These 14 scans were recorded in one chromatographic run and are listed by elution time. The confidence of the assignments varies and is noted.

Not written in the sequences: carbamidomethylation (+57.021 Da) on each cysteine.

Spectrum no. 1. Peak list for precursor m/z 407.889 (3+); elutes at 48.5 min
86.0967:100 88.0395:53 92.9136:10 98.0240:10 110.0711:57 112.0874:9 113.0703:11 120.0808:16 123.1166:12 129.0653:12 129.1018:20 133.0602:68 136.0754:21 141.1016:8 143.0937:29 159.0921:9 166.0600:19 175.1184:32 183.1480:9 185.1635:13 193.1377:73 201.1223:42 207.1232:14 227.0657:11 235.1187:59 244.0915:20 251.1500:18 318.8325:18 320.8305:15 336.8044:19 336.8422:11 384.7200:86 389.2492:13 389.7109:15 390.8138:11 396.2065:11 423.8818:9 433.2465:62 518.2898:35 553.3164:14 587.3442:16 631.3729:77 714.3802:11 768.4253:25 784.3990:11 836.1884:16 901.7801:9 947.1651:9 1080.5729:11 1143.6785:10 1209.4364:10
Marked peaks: 86.0967 = L/I immonium, 384.7200 = y6²⁺, 631.3729 = y5, 433.2465 = y7²⁺, 235.1187 = internal PH, 110.0711 = H immonium, 88.0395 = a1, 518.2898 = y4, 175.1184 = y1, 768.4253 = y6, 244.0915 = b2, 251.1500 = internal HL, 207.1232 = internal PH-CO, 389.2492 = y3, 227.0657 = b2-NH3, 112.0874 = R-NH3 immonium
Ranked matches:
  DQLPHLELTR 0.99
Molecular formula: C53H88N16O17; Monoisotopic mass: 1220.6513 Da; Matched intensity: 52%; Source protein: Tryptophan--tRNA ligase (trpS, A0A0K2GHJ2); Protein positions: 154-163; Taxon: Nitrospira moscoviensis; Residues the ladder does not order: D1-Q2, L8-T9

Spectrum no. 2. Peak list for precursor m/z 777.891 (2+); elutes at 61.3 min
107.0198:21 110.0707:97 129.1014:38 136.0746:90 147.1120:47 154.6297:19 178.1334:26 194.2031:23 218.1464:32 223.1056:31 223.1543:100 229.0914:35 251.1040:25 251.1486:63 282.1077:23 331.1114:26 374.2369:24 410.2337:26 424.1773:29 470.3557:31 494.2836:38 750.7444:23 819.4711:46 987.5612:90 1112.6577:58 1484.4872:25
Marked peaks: 136.0746 = Y immonium, 987.5612 = y10, 147.1120 = y1, 819.4711 = y8, 129.1014 = y1-H2O, 494.2836 = y10²⁺, 218.1464 = y2, 410.2337 = y8²⁺, 374.2369 = y4
Ranked matches:
  ETSYSPAFQGLVGAK 0.90
Molecular formula: C70H107N17O23; Monoisotopic mass: 1553.7726 Da; Matched intensity: 40%; Source protein: Outer membrane protein beta-barrel domain-containing protein (NITMOv2_0209, A0A0K2G6S3); Protein positions: 187-201; Taxon: Nitrospira moscoviensis; Residues the ladder does not order: E1-S5, P6-A7, F8-L11, V12-G13

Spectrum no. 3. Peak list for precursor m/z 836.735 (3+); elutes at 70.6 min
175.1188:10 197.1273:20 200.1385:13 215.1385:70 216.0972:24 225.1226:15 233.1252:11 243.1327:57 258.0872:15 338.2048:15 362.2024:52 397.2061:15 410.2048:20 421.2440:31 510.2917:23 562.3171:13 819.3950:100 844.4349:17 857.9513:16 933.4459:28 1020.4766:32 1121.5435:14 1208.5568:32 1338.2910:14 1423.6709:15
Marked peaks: 819.3950 = y7, 215.1385 = a2, 243.1327 = b2, 362.2024 = y3, 1020.4766 = y9, 1208.5568 = y11, 933.4459 = y8, 216.0972 = internal QS, 510.2917 = b5-H2O, 410.2048 = y7²⁺, 844.4349 = b8, 1423.6709 = y13, 338.2048 = b3-H2O, 225.1226 = b2-H2O, 1121.5435 = y10, 562.3171 = y5
Ranked matches:
  ELLTAMANIQSQSTSNPCSISQK 0.90
Molecular formula: C102H174N30O39S2; Monoisotopic mass: 2507.1996 Da; Matched intensity: 78%; Source protein: Aminotransferase (aspC, A0A0K2GBZ8); Protein positions: 254-276; Taxon: Nitrospira moscoviensis; Residues the ladder does not order: E1-L2, L3-N8, I9-Q10, S11-Q12, P17-C18, S19-I20, S21-K23

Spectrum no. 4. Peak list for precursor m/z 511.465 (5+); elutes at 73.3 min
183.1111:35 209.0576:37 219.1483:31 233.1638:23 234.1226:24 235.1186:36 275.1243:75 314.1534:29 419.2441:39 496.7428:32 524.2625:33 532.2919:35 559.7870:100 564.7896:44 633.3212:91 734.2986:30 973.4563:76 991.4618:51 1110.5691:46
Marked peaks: 559.7870 = y10²⁺, 633.3212 = y11²⁺, 973.4563 = b9-H2O, 275.1243 = y2-H2O, 991.4618 = b9, 524.2625 = y9²⁺, 234.1226 = a2
Ranked matches:
  NFLHGYTASLAIFAERPTGTIHH 0.60

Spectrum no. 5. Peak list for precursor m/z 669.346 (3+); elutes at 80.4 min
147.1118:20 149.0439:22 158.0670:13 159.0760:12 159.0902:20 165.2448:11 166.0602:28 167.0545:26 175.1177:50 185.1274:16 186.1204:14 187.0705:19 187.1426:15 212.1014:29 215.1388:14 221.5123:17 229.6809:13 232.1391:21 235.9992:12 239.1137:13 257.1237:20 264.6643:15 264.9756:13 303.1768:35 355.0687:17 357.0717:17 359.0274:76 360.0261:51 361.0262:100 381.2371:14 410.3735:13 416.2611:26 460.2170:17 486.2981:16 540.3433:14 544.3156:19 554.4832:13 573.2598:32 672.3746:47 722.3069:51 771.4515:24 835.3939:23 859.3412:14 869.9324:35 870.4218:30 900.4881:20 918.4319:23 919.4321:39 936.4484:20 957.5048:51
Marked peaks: 957.5048 = y9, 722.3069 = b6, 175.1177 = y1, 672.3746 = y6, 303.1768 = y3, 416.2611 = y4, 771.4515 = y7, 918.4319 = b8-H2O, 835.3939 = b7, 232.1391 = y2, 936.4484 = b8, 900.4881 = y8, 544.3156 = y5, 460.2170 = b8-NH3²⁺
Ranked matches:
  SRDFTDLTIGEVQQIAGR 0.99
Molecular formula: C85H140N26O30; Monoisotopic mass: 2005.0229 Da; Matched intensity: 34%; Source protein: Putative Helicase (C-terminal) (NITMOv2_2415, A0A0K2GCZ6); Protein positions: 136-153; Taxon: Nitrospira moscoviensis; Residues the ladder does not order: S1-D6

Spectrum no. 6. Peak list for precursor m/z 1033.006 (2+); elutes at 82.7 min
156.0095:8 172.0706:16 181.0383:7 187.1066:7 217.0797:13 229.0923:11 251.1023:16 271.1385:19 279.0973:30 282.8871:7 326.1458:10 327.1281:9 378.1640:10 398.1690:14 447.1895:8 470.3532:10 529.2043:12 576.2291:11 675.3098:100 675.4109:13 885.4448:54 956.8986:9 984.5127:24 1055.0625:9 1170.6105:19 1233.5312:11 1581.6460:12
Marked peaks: 675.3098 = y6, 885.4448 = y8, 279.0973 = b2, 984.5127 = y9, 1170.6105 = y11, 251.1023 = a2, 217.0797 = internal SE, 529.2043 = internal PNDAM, 576.2291 = b5-H2O, 378.1640 = b3, 327.1281 = internal PND, 447.1895 = b4-H2O, 187.1066 = internal VS
Ranked matches:
  DYVSESTISVVPIPNDAMK 0.90
Molecular formula: C90H145N21O32S; Monoisotopic mass: 2064.0085 Da; Matched intensity: 67%; Source protein: Ribonuclease Y (rny, A0A0K2GHX4); Protein positions: 217-235; Taxon: Nitrospira moscoviensis; Residues the ladder does not order: D1-Y2, S4-I8, S9-V10, P12-I13, P14-K19

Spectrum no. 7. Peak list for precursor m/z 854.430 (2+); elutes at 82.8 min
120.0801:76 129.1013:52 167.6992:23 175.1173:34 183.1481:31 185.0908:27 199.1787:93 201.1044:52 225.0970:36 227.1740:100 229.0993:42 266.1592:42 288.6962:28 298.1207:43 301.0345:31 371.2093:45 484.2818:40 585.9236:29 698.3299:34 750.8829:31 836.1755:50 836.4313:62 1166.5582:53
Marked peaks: 227.1740 = b2, 199.1787 = a2, 120.0801 = F immonium, 1166.5582 = y9, 129.1013 = y1-H2O, 371.2093 = y3, 266.1592 = y2-H2O, 484.2818 = y4
Ranked matches:
  ILSPMFEQMFLSHK 0.90
Molecular formula: C79H122N18O20S2; Monoisotopic mass: 1706.8524 Da; Matched intensity: 47%; Source protein: Putative Patatin-like phospholipase (NITMOv2_3043, A0A0K2GER8); Protein positions: 294-307; Taxon: Nitrospira moscoviensis; Residues the ladder does not order: S3-M5, F6-F10, S12-K14

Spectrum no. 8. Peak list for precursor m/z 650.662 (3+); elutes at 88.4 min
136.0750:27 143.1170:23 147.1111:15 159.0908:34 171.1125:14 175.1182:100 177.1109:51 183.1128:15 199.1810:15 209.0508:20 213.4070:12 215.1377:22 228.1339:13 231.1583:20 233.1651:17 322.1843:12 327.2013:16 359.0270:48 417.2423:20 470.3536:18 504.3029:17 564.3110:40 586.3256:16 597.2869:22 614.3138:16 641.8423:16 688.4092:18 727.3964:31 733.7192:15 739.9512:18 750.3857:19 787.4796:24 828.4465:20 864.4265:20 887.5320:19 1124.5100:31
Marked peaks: 175.1182 = y1, 177.1109 = b3-H2O²⁺, 564.3110 = y4, 159.0908 = W immonium, 727.3964 = b6, 1124.5100 = y8, 597.2869 = b5-NH3, 864.4265 = y6, 417.2423 = y3, 750.3857 = y5, 614.3138 = b5, 327.2013 = internal NLV, 228.1339 = internal NL
Ranked matches:
  KLEENLVEMNWFLER 0.99
Molecular formula: C88H136N22O26S; Monoisotopic mass: 1948.9717 Da; Matched intensity: 48%; Source protein: Adenylosuccinate synthetase (purA, A0A0K2GHK8); Protein positions: 160-174; Taxon: Nitrospira moscoviensis; Residues the ladder does not order: K1-N5, E8-M9, L13-E14

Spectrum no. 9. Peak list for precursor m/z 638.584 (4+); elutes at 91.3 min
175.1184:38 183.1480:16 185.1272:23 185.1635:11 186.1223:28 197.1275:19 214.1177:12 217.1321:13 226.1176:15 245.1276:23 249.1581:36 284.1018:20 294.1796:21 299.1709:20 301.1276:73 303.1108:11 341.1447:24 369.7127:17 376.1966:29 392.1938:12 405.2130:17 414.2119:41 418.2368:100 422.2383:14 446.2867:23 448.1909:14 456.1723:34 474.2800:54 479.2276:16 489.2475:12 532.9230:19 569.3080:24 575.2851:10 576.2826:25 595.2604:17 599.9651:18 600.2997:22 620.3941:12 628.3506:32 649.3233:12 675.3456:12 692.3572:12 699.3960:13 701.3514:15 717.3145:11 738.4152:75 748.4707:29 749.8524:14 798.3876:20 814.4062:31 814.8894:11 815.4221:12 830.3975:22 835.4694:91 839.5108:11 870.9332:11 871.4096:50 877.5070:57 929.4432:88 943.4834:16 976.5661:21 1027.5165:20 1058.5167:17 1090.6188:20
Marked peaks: 418.2368 = y7²⁺, 835.4694 = y7, 738.4152 = y6, 301.1276 = b2, 414.2119 = b3, 814.4062 = b14-H2O²⁺, 576.2826 = internal PPFFS, 830.3975 = b7, 1058.5167 = b9, 369.7127 = y6²⁺, 479.2276 = internal PFFS, 943.4834 = b8, 701.3514 = b12²⁺, 392.1938 = internal PFF, 489.2475 = internal PPFF, 649.3233 = b11-NH3²⁺, 814.8894 = b14-NH3²⁺, 717.3145 = b6
Ranked matches:
  YHLTSDLLDKQSMLAPPFFSIK 0.90
Molecular formula: C119H183N27O33S; Monoisotopic mass: 2550.3192 Da; Matched intensity: 36%; Source protein: Uncharacterized protein (NITMOv2_1254, A0A0K2GAQ2); Protein positions: 127-148; Taxon: Nitrospira moscoviensis; Residues the ladder does not order: Y1-H2, T4-D6, K10-S12, M13-A15, P17-K22
Probably co-isolated: RLGFPGADDLGNMFQFK/3 at m/z 638.31, with 294.1796 = y2, 422.2383 = y3, 474.2800 = b4, 569.3080 = y4, 628.3506 = b6, 871.4096 = y7, 929.4432 = b9

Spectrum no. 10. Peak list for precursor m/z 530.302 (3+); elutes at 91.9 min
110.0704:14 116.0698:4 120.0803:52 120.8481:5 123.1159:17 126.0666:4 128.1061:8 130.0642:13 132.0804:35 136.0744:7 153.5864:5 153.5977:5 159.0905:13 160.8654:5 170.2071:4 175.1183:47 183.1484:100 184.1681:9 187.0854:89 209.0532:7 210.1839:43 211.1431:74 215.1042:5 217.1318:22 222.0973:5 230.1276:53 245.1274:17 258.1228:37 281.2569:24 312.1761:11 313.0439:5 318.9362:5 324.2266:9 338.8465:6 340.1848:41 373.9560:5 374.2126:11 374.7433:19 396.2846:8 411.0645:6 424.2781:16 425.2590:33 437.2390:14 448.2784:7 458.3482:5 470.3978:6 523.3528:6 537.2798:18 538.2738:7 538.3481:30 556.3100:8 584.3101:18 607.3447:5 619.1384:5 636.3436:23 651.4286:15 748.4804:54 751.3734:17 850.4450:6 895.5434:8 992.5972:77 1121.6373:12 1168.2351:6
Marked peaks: 992.5972 = y8, 748.4804 = y6, 230.1276 = a2, 120.0803 = F immonium, 175.1183 = y1, 340.1848 = internal PLE, 258.1228 = b2, 425.2590 = y3, 538.3481 = y4, 374.7433 = y6²⁺, 651.4286 = y5, 110.0704 = H immonium, 437.2390 = internal PLEP, 159.0905 = W immonium, 1121.6373 = y9, 312.1761 = y2, 324.2266 = internal PLI, 895.5434 = y7, 448.2784 = y7²⁺
Ranked matches:
  AWPLEPFPLILHR 0.99
Molecular formula: C79H117N19O16; Monoisotopic mass: 1587.8926 Da; Matched intensity: 44%; Source protein: Alcohol dehydrogenase, NADP-dependent (adhC, A0A0K2GIJ3); Protein positions: 273-285; Taxon: Nitrospira moscoviensis; Residues the ladder does not order: A1-W2, P3-L4

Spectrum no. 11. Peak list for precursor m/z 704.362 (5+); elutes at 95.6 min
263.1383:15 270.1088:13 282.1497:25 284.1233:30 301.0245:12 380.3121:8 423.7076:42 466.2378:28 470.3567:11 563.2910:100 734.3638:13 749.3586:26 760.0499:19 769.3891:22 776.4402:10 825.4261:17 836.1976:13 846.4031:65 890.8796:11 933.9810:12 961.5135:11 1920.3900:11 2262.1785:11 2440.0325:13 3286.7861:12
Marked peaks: 563.2910 = y5, 846.4031 = y8, 423.7076 = y8²⁺, 284.1233 = internal PGE, 466.2378 = y4, 749.3586 = y7, 282.1497 = y5²⁺, 825.4261 = b23³⁺, 270.1088 = b3
Ranked matches:
  GPDGPIETPHQLAQYLLQHAHVAVVPGEPFGSR 0.60

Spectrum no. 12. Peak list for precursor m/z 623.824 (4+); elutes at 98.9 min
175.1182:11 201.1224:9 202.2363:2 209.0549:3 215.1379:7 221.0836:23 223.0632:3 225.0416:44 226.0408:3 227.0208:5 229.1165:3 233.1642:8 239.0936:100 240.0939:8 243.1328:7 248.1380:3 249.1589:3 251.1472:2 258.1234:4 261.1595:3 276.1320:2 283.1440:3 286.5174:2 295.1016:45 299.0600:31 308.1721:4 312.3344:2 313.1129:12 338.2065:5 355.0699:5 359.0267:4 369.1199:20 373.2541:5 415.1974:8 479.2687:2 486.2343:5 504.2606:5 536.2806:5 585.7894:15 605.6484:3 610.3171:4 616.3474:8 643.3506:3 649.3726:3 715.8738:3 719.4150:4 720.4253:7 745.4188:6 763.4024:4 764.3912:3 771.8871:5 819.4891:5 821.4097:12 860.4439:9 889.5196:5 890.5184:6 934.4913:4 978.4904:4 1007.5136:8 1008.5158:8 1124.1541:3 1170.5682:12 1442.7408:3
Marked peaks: 585.7894 = y9²⁺, 821.4097 = b8, 1170.5682 = y9, 175.1182 = y1, 860.4439 = y7, 201.1224 = a2, 1008.5158 = y8 M+1, 1007.5136 = y8, 745.4188 = y6, 536.2806 = b5, 504.2606 = y8²⁺, 373.2541 = y3, 934.4913 = b9, 308.1721 = internal LHG, 715.8738 = y11²⁺, 229.1165 = b2, 764.3912 = b7, 649.3726 = b6
Ranked matches:
  DILHGIDGIQFIYFDEKDVVR 0.99
Molecular formula: C115H174N28O34; Monoisotopic mass: 2491.2747 Da; Matched intensity: 22%; Source protein: PhoH-like protein (ybeZ, A0A0K2GJL4); Protein positions: 285-305; Taxon: Nitrospira moscoviensis; Residues the ladder does not order: D1-I2, L3-G5, F11-I12, E16-D18

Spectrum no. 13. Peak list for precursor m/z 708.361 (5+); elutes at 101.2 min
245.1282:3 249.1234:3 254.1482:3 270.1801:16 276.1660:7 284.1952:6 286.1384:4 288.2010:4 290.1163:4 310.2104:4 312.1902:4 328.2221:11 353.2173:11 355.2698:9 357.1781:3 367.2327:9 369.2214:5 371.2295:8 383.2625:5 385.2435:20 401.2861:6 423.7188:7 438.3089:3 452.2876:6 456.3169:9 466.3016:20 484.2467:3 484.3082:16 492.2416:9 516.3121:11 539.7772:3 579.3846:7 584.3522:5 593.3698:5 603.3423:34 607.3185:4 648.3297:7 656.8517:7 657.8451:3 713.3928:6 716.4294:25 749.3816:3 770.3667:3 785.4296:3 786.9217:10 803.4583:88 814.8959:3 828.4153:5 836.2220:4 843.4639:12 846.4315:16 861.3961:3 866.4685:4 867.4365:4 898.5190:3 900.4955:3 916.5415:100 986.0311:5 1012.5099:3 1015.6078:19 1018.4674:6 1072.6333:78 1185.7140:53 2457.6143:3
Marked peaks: 846.4315 = y8, 843.4639 = b14²⁺, 786.9217 = b13²⁺, 492.2416 = y4, 648.3297 = y6, 656.8517 = b11²⁺, 276.1660 = y2, 423.7188 = y8²⁺, 1018.4674 = y10, 713.3928 = b12²⁺, 828.4153 = y8-H2O, 986.0311 = b17²⁺, 607.3185 = b10²⁺, 861.3961 = y17-H2O²⁺, 749.3816 = y7
Ranked matches:
  LKHFQDLGHHVIFLIGDFTGMIGDPTGVSETR 0.90
Molecular formula: C160H245N43O46S; Monoisotopic mass: 3536.7875 Da; Matched intensity: 14%; Source protein: Tyrosine--tRNA ligase (tyrS, A0A0K2GCB0); Protein positions: 62-93; Taxon: Nitrospira moscoviensis; Residues the ladder does not order: L1-H10, I15-D17, F18-I22, G23-D24, G27-V28, S29-E30, T31-R32

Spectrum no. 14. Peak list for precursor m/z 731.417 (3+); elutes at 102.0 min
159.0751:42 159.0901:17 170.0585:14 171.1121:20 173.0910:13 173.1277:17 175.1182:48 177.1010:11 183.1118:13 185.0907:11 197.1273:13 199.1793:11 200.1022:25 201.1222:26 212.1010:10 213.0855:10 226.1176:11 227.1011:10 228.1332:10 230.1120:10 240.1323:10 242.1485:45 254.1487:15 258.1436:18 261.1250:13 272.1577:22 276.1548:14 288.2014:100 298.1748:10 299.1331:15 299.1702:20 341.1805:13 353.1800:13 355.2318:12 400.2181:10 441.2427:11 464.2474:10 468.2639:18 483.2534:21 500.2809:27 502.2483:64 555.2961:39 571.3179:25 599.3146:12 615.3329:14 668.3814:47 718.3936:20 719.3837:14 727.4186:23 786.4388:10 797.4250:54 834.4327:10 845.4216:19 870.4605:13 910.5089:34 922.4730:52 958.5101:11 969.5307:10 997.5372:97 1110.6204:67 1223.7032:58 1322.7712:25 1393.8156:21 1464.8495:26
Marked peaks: 997.5372 = y9, 1110.6204 = y10, 1223.7032 = y11, 797.4250 = y7, 175.1182 = y1, 668.3814 = y6, 242.1485 = internal VAA, 159.0751 = b2, 555.2961 = y5, 910.5089 = y8, 201.1222 = internal LS, 1464.8495 = y14, 200.1022 = internal AQ, 1322.7712 = y12, 272.1577 = b3, 1393.8156 = y13, 483.2534 = b6-H2O, 171.1121 = internal GL, 299.1702 = internal AQV, 468.2639 = y4, 258.1436 = internal GLS, 173.1277 = internal LS-CO, 254.1487 = b3-H2O, 870.4605 = b10, 183.1118 = internal LS-H2O, 341.1805 = b4-H2O, 355.2318 = internal AAVL, 969.5307 = b11, 240.1323 = internal GLS-H2O, 230.1120 = internal SAA, 228.1332 = internal QV, 212.1010 = internal SAA-H2O
Ranked matches:
  TGLSAAQVAAVLLSLELSGHVR 0.99
Molecular formula: C96H166N28O30; Monoisotopic mass: 2191.2325 Da; Matched intensity: 59%; Source protein: Uncharacterized protein (smf, A0A0K2G8W8); Protein positions: 341-362; Taxon: Nitrospira moscoviensis; Residues the ladder does not order: T1-G2, S4-V8, G19-V21

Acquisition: Biological source: Nitrospira moscoviensis. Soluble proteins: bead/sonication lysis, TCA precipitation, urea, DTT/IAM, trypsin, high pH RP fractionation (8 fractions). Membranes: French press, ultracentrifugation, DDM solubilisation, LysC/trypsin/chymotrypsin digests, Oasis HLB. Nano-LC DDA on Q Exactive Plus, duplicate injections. Sample conditions: run type: fraction series; strain: M-1; genome: NZ_CP011801.1; material: cells; medium: NOB mineral salts medium with nitrite; setting: membrane bioreactor, steady state; extract: soluble protein fraction, high pH reversed-phase fractionated; fraction: high pH fraction 8. Proteins were cut into peptides with trypsin.